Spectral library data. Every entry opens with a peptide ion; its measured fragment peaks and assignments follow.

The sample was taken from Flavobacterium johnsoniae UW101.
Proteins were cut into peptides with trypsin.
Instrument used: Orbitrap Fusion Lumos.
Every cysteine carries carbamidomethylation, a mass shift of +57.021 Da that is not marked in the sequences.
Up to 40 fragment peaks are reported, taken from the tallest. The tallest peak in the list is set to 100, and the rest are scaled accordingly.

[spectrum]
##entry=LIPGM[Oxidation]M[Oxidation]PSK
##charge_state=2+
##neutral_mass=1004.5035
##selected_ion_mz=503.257
120.0802  6
129.1016  17 y1-H2O+
130.0857  7 y1-NH3+
136.0750  10
147.1121  13 y1+
175.1184  20
189.0862  6
199.1798  100 a2+
217.0812  12
225.1702  8
227.1748  18 b2+
326.1753  9
331.1966  8 y3+
335.1490  5
344.6625  6
358.1751  90 y7-CH4SO++
381.1688  9 y7-H2O++
390.1743  100 y7++
394.2424  9
449.1518  10 int PGM[Oxidation]M[Oxidation]
493.7826  14
569.2374  6
595.3736  6
612.2722  8
618.2914  16 y6-CH4SO+
650.2551  18
651.3448  23
657.3672  7
682.2882  17 y6+
697.3308  5
715.3428  63 y7-CH4SO+
733.3990  8
734.4011  14
759.3407  8
761.2851  7
779.2888  19
779.3427  34 y7+
847.4766  7
892.3785  8
944.5312  5
Reliability: 99%

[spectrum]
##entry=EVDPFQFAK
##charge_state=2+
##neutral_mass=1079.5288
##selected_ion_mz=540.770
120.0804  16 immonium F
129.1018  14 y1-H2O+
130.0860  5 y1-NH3+
132.7414  5
147.1121  9 y1+
147.7711  6
149.5238  6
169.1337  7
178.2173  9
183.1123  54
185.0913  9
191.8852  7
201.1228  77 a2+
202.9199  8
211.1072  34 b2-H2O+
217.1333  23
217.3682  7
218.1494  12 y2+
229.1175  9 b2+
276.1337  11 int FQ
326.1339  14 b3-H2O+
365.2173  26 y3+
369.2020  55 y6++
370.1620  8
373.1861  17 int PFQ
375.7776  8
377.7568  8
434.1304  13
476.2504  20 y8++
493.2750  21 y4+
494.4384  8
520.2547  12 int PFQF
640.3437  44 y5+
683.8023  9
712.4569  8
737.3965  100 y6+
762.9080  9
804.3959  8
826.8704  8
852.4214  38 y7+
Reliability: 99%

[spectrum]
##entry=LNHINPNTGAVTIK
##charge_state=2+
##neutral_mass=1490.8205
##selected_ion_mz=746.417
129.1018  7 y1-H2O+
130.0858  5 y1-NH3+
147.1124  15 y1+
223.1550  14 int HI-CO
251.1499  14 int HI
252.1090  7 int NH
260.1965  12 y2+
280.1040  7
347.1824  28 b3-H2O+
348.1662  17 b3-NH3+
361.2444  19 y3+
365.1930  100 b3+
393.1881  7
433.2555  5
441.2091  5 int PNTGA
450.2824  9 a4+
460.3126  8 y4+
461.2507  6 b4-NH3+
478.2771  19 b4+
507.2303  5
516.7653  6 b10++
540.2769  7 int PNTGAV
575.2936  11 b5-NH3+
588.3710  8 y6+
592.3202  24 b5+
632.8542  19 y12++
654.3204  6
689.4191  7 y7+
737.9058  9 precursor-NH3++
803.4608  5 y8+
882.5056  6 y9-H2O+
900.5143  85 y9+
904.4606  5 b8+
996.5450  6 y10-H2O+
997.5338  8 y10-NH3+
1014.5568  79 y10+
1032.5226  17 b10+
1127.6399  34 y11+
1131.5884  7 b11+
1214.6271  8 b12-H2O+
Reliability: 99%

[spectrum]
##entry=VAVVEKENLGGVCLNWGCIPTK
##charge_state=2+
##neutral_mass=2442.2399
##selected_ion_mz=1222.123
171.1122  27 b2+
199.1071  9 int PT
225.1591  16
229.1177  6 int VE
230.1491  5 y2-H2O+
240.1337  22 int EK-H2O
248.1598  16 y2+
258.1441  8 int EK
270.1806  52 b3+
327.2021  10 y3-H2O+
328.1859  8 y3-NH3+
341.2540  9 a4+
345.2125  100 y3+
369.2488  12 b4+
371.2279  5
388.1638  7 int CLN
399.2227  21 int AVVE
404.1381  5 int WGC
458.2963  12 y4+
485.2706  6 int KENL
498.2911  9 b5+
618.3265  5 y5+
631.2640  6
675.3473  25 y6+
737.4169  14 b7-H2O+
755.4270  20 b7+
861.4243  16 y7+
869.4696  16 b8+
954.5566  5 a9+
975.4671  14 y8+
982.5519  11 b9+
1088.5463  10 y9+
1195.6625  7 b12+
1248.5800  19 y10+
1404.6692  11 y12+
1461.6892  35 y13+
1574.7716  9 y14+
1688.8121  9 y15+
1689.8159  11 y15+ isotope
1817.8547  8 y16+
Reliability: 99%